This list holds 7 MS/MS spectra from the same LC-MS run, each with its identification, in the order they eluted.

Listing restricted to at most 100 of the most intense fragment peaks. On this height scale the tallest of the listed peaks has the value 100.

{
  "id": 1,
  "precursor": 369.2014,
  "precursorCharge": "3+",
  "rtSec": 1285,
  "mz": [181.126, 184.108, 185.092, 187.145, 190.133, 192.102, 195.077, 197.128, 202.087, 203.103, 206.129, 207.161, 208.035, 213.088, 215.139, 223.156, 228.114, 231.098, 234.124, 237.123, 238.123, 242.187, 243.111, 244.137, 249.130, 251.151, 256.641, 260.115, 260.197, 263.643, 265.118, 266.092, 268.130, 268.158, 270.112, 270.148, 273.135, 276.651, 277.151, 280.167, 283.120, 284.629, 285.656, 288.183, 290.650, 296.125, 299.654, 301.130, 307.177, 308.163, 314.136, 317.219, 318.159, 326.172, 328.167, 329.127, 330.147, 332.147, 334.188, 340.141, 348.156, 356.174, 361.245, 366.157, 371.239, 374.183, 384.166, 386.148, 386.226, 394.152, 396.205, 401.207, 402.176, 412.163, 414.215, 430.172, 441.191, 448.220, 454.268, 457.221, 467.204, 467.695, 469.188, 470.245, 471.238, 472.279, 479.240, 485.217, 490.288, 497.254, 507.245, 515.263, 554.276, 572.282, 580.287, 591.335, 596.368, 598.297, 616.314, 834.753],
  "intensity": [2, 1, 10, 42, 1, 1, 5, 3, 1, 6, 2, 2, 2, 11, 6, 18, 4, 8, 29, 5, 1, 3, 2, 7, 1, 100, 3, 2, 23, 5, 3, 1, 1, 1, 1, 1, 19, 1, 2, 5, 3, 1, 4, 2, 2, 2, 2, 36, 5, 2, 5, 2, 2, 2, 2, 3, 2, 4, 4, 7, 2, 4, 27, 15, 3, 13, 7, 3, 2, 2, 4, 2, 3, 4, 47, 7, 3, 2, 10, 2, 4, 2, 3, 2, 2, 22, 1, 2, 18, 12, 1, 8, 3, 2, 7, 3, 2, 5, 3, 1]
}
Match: LHYTTETIK (0.99)
Marked peaks: y(2)+ at 260.197, y(3)+ at 361.245, y(3)++ at 181.126, y(4)+ at 490.288, y(5)+ at 591.335, b(2)+ at 251.151, b(3)+ at 414.215, b(4)+ at 515.263, b(5)+ at 616.314, y(2)-H2O+ at 242.187, y(4)-H2O+ at 472.279, b(3)-H2O+ at 396.205, b(4)-H2O+ at 497.254, b(4)-H2O++ at 249.130, b(5)-H2O+ at 598.297, b(5)-H2O++ at 299.654, b(8)-H2O++ at 471.238, a(2)+ at 223.156, int(TT-H2O) at 185.092, int(TI-CO) at 187.145, int(TI-H2O) at 197.128, int(TT) at 203.103, int(TE-H2O) at 213.088, int(TI) at 215.139, int(TE) at 231.098, int(YT-CO) at 237.123, int(YT) at 265.118, int(HY-CO) at 273.135, int(HY) at 301.130, int(TTE-H2O) at 314.136, int(TTE) at 332.147, int(HYT-H2O) at 384.166, int(HYT) at 402.176

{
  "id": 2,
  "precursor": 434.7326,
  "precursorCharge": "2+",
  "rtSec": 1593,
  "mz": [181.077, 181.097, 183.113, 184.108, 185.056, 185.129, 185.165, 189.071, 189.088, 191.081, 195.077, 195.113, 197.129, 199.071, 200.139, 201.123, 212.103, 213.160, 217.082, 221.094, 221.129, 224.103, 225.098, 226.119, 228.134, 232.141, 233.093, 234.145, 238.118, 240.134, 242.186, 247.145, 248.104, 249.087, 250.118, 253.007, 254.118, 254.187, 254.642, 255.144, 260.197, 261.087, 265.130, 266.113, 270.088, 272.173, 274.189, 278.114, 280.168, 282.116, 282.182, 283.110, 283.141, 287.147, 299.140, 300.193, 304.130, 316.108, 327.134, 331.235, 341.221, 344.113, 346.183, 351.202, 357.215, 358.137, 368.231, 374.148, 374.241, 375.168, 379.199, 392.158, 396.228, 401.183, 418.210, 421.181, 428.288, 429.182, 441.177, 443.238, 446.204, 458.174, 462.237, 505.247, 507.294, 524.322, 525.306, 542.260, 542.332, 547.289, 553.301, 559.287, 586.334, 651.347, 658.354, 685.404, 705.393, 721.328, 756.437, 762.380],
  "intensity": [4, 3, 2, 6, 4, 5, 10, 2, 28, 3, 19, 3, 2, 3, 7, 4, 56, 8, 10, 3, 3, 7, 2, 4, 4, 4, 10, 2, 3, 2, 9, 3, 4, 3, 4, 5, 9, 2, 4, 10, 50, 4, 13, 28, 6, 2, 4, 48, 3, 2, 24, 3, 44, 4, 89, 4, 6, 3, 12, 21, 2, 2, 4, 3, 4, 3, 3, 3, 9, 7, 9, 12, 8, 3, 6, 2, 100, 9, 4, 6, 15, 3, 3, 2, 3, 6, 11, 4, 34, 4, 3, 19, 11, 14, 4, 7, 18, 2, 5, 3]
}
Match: YYNPALK (0.98)
Marked peaks: y(2)+ at 260.197, y(3)+ at 331.235, y(4)+ at 428.288, y(5)+ at 542.332, y(6)+ at 705.393, b(2)+ at 327.134, b(3)+ at 441.177, y(2)-H2O+ at 242.186, y(5)-NH3+ at 525.306, a(2)+ at 299.140, int(PAL) at 282.182, int(NPA) at 283.141, int(YNP) at 375.168, int(YNPA) at 446.204

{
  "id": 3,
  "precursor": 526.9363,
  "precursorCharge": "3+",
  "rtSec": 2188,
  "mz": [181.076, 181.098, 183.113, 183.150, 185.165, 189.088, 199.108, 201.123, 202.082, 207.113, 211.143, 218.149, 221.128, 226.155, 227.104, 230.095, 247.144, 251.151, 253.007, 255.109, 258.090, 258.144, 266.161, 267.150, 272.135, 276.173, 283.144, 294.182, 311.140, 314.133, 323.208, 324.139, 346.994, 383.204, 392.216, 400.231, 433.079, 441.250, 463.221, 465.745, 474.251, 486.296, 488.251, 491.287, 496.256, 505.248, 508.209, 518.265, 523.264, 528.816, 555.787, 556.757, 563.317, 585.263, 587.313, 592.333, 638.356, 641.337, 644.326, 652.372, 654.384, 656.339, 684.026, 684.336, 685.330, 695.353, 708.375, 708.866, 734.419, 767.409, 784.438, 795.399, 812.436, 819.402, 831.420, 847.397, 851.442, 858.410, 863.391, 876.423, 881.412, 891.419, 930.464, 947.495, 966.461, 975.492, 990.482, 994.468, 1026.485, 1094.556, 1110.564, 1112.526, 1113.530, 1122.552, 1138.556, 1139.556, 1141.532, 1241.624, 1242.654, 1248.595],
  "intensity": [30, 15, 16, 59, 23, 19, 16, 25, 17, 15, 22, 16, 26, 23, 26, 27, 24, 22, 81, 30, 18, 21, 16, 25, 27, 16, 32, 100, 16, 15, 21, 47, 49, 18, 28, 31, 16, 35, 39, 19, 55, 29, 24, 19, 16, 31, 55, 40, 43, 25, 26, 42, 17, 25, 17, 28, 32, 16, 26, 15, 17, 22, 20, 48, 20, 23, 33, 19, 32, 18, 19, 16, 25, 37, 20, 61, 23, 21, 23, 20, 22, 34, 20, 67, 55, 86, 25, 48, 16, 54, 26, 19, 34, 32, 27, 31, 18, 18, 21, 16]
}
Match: YKDRPESVYFFK (0.90)
Marked peaks: y(2)+ at 294.182, y(3)+ at 441.250, y(3)++ at 221.128, y(10)++ at 644.326, y(11)++ at 708.375, b(7)+ at 876.423, b(8)+ at 975.492, b(8)++ at 488.251, b(9)+ at 1138.556, y(2)-H2O+ at 276.173, b(7)-H2O+ at 858.410, a(8)+ at 947.495, a(9)+ at 1110.564, b(9)+ isotope at 1139.556

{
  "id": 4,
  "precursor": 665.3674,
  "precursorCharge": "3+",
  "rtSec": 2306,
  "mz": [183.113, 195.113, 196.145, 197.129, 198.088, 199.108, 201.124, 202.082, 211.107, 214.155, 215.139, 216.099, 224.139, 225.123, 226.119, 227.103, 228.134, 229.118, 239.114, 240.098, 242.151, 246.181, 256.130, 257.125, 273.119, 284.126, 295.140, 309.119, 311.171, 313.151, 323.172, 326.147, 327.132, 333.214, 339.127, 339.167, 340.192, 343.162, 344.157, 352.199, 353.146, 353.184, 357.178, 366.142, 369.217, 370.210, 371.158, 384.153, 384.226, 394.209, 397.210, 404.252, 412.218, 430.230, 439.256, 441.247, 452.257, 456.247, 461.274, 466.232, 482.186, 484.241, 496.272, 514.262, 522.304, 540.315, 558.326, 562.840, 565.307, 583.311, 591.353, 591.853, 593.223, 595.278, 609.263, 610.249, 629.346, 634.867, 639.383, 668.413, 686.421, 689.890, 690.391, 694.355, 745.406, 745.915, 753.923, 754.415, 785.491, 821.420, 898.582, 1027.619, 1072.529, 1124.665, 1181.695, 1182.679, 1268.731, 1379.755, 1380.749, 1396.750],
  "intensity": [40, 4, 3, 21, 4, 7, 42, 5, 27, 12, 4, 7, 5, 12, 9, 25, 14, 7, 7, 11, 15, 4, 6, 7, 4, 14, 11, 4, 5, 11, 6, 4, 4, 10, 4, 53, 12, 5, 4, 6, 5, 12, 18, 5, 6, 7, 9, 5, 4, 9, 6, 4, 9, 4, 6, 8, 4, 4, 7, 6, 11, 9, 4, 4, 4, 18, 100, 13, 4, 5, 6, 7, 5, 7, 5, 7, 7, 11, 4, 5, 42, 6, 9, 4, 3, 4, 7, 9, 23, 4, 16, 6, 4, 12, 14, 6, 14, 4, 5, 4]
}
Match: EVQLQQSGPELVKPGASVK (0.99)
Marked peaks: y(2)+ at 246.181, y(3)+ at 333.214, y(4)+ at 404.252, y(5)+ at 461.274, y(6)+ at 558.326, y(7)+ at 686.421, y(8)+ at 785.491, y(9)+ at 898.582, y(10)+ at 1027.619, y(11)+ at 1124.665, y(11)++ at 562.840, y(12)+ at 1181.695, y(12)++ at 591.353, y(13)+ at 1268.731, y(13)++ at 634.867, b(2)+ at 229.118, b(3)+ at 357.178, y(6)-H2O+ at 540.315, y(7)-H2O+ at 668.413, y(14)-NH3+ at 1379.755, y(14)-H2O++ at 689.890, y(15)-H2O++ at 753.923, y(15)-NH3++ at 754.415, b(2)-H2O+ at 211.107, b(3)-H2O+ at 339.167, b(4)-H2O+ at 452.257, a(2)+ at 201.124, int(QS-H2O) at 198.088, int(PE-CO) at 199.108, int(QL-CO) at 214.155, int(QS) at 216.099, int(PGA) at 226.119, int(PE) at 227.103, int(VQ) at 228.134, int(QL) at 242.151, int(QQ) at 257.125, int(QSG) at 273.119, int(GPE) at 284.126, int(PGAS) at 313.151, int(QQS-H2O) at 326.147, int(QQS) at 344.157, int(QLQ) at 370.210, int(SGPE) at 371.158, int(GPEL) at 397.210, int(PGASV) at 412.218, int(PELV) at 439.256, y(12)++ isotope at 591.853, y(14)-H2O++ isotope at 690.391, y(14)-NH3+ isotope at 1380.749

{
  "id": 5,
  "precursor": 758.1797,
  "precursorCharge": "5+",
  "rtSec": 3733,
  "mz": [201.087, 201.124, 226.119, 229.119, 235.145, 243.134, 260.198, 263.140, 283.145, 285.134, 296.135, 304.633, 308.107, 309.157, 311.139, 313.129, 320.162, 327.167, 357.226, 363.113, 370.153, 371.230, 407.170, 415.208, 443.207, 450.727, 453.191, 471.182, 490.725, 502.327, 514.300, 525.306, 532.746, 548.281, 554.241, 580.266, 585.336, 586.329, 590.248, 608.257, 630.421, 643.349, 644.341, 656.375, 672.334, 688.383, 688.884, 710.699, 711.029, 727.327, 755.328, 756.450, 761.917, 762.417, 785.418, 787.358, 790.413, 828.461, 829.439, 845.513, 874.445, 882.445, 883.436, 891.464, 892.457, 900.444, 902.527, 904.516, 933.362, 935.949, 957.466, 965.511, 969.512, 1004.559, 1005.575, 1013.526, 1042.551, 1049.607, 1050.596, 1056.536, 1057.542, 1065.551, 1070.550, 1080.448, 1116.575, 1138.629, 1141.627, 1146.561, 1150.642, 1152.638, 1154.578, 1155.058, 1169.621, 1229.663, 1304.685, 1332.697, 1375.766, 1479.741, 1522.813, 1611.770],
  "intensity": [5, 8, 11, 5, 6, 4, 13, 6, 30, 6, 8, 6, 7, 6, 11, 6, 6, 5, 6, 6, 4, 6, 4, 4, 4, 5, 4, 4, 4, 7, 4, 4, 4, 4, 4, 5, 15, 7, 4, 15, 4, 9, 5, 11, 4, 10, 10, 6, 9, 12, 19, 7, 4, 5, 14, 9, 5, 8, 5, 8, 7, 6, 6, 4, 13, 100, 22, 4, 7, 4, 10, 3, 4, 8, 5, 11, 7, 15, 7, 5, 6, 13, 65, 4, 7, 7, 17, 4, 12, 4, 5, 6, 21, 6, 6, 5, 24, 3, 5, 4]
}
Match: ISRVEAEDLGVYYC(cam)WQGTHFPQTFGGGTKLEIK (0.99)
Marked peaks: y(2)+ at 260.198, y(4)+ at 502.327, y(5)+ at 630.421, y(8)+ at 845.513, y(9)+ at 902.527, y(10)+ at 1049.607, y(10)++ at 525.306, y(11)+ at 1150.642, y(13)+ at 1375.766, y(13)++ at 688.383, y(14)+ at 1522.813, y(14)++ at 761.917, y(20)++ at 1146.561, b(2)+ at 201.124, b(3)+ at 357.226, b(5)+ at 585.336, b(6)+ at 656.375, b(7)+ at 785.418, b(8)+ at 900.444, b(8)++ at 450.727, b(9)+ at 1013.526, b(10)+ at 1070.550, b(11)+ at 1169.621, b(12)+ at 1332.697, y(3)-H2O+ at 371.230, y(19)-H2O++ at 1057.542, b(8)-H2O+ at 882.445, a(10)+ at 1042.551, a(11)+ at 1141.627, a(12)+ at 1304.685, int(EA) at 201.087, int(PQ) at 226.119, int(VE) at 229.119, int(VY-CO) at 235.145, int(LE) at 243.134, int(VY) at 263.140, int(HF) at 285.134, int(GTH) at 296.135, int(PQT-H2O) at 309.157, int(GVY) at 320.162, int(PQT) at 327.167, int(GTHF) at 443.207, y(13)++ isotope at 688.884, y(14)++ isotope at 762.417

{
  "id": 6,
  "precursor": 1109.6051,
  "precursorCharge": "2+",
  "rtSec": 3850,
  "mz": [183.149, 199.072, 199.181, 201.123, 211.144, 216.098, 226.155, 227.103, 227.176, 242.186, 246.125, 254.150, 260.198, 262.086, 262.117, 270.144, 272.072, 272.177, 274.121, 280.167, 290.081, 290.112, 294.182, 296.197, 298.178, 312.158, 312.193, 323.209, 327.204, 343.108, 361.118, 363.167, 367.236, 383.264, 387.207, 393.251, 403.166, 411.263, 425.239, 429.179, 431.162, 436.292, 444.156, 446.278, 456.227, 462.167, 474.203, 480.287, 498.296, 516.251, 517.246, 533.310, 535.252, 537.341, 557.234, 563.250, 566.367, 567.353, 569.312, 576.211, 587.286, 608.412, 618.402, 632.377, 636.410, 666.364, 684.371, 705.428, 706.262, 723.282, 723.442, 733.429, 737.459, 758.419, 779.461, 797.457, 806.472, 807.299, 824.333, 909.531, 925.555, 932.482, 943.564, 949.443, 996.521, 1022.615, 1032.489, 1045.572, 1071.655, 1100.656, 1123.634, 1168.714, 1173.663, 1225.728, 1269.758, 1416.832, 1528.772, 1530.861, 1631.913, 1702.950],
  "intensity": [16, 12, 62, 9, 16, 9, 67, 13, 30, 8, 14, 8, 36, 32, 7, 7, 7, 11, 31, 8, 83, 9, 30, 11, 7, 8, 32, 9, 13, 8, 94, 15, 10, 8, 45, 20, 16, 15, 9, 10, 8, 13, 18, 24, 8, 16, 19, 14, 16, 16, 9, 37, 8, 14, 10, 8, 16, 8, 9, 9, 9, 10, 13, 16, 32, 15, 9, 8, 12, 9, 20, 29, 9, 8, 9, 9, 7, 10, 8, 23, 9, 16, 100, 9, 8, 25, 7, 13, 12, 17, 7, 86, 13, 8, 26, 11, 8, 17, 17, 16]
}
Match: LIC(cam)EATNFTPKPITVSWLK (0.99)
Marked peaks: y(2)+ at 260.198, y(3)+ at 446.278, y(4)+ at 533.310, y(5)+ at 632.377, y(6)+ at 733.429, y(8)+ at 943.564, y(9)+ at 1071.655, y(10)+ at 1168.714, y(11)+ at 1269.758, y(12)+ at 1416.832, y(13)+ at 1530.861, y(14)+ at 1631.913, y(15)+ at 1702.950, y(17)++ at 996.521, b(2)+ at 227.176, b(3)+ at 387.207, b(4)+ at 516.251, b(5)+ at 587.286, b(8)+ at 949.443, y(2)-H2O+ at 242.186, y(8)-H2O+ at 925.555, b(9)-H2O+ at 1032.489, a(2)+ at 199.181, int(PIT-H2O) at 294.182, int(PIT) at 312.193, int(PKP) at 323.209, int(TPK) at 327.204, int(C(cam)EA-H2O) at 343.108, int(C(cam)EA) at 361.118, int(TNF) at 363.167, int(IC(cam)E) at 403.166, int(PITV) at 411.263, int(PKPI) at 436.292, int(C(cam)EAT) at 462.167, int(IC(cam)EA) at 474.203, int(PITVS) at 498.296, int(PKPIT) at 537.341, int(PKPITV) at 636.410, int(PITVSW) at 684.371

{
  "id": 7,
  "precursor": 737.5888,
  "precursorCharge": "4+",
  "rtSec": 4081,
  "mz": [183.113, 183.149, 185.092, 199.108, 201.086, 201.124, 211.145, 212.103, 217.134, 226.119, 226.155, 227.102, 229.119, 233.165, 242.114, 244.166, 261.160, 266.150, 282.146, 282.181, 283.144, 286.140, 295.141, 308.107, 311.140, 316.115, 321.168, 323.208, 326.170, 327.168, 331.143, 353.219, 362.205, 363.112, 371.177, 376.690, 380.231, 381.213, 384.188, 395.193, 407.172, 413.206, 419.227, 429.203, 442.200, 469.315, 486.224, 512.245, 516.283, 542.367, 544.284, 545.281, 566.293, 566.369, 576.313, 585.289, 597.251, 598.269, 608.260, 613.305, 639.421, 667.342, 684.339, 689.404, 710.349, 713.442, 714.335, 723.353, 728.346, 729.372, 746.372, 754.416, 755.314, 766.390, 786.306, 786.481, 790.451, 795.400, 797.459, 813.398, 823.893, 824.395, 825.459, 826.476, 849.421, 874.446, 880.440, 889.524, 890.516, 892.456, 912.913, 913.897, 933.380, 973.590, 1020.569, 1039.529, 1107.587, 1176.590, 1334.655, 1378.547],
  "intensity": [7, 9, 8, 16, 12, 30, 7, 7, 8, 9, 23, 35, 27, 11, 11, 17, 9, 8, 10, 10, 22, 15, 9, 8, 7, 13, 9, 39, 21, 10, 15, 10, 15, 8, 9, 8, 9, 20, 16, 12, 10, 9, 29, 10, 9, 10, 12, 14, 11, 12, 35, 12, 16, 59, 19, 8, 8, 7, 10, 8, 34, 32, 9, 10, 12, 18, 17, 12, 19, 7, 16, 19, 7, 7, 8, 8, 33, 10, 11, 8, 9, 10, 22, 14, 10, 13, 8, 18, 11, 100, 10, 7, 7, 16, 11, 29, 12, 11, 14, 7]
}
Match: VEAEDLGVYYC(cam)WQGTHFPQTFGGGTK (0.99)
Marked peaks: y(4)+ at 362.205, y(5)+ at 419.227, y(6)+ at 566.293, y(7)+ at 667.342, y(8)+ at 795.400, y(9)+ at 892.456, y(10)+ at 1039.529, y(11)+ at 1176.590, y(13)+ at 1334.655, b(2)+ at 229.119, b(4)+ at 429.203, b(7)+ at 714.335, b(8)+ at 813.398, y(9)-H2O+ at 874.446, y(14)-NH3++ at 723.353, b(3)-H2O+ at 282.146, a(2)+ at 201.124, int(DLG) at 286.140, int(AED) at 316.115, int(PQT) at 327.168

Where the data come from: Digestion: trypsin. Peptides were fragmented with HCD and the spectra were recorded on Q Exactive.